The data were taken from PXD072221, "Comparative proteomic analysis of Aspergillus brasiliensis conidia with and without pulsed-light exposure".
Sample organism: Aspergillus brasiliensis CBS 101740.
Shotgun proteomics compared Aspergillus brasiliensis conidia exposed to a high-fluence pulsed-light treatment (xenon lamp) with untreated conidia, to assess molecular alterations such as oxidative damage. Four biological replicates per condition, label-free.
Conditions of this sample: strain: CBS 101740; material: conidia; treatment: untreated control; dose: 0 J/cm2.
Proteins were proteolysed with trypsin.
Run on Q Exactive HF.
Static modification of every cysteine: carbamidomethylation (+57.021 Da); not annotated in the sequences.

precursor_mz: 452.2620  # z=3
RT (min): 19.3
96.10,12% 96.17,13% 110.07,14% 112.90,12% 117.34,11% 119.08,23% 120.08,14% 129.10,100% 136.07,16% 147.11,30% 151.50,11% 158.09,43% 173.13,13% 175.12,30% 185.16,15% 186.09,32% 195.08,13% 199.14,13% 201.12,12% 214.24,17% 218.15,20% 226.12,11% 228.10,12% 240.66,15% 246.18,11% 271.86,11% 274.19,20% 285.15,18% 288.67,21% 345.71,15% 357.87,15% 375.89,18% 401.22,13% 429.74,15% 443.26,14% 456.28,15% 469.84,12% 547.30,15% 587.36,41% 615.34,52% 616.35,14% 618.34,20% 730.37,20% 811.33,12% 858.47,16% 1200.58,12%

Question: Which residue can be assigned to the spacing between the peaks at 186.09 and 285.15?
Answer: The residue mass of valine (V) is 99.07, which matches the gap of 99.06.

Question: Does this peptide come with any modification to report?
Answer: No modifications to list.

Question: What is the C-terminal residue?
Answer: Residue: lysine (K).

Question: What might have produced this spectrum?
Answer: NAVVIKDPGSGAVK (confidence 0.99)

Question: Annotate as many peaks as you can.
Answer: 147.11 -> y1; 246.18 -> y2; 615.34 -> y7; 730.37 -> y8; 858.47 -> y9; 429.74 -> y9 2+; 186.09 -> b2; 285.15 -> b3; 129.10 -> y1-H2O; 443.26 -> y5-H2O; 158.09 -> a2; 456.28 -> internal VIKD

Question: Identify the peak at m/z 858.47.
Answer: Ion: y9. m/z: 858.47. Corresponds to the last 9 residues (KDPGSGAVK), charge 1+.

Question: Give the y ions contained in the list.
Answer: y1, y2, y7, y8 and y9.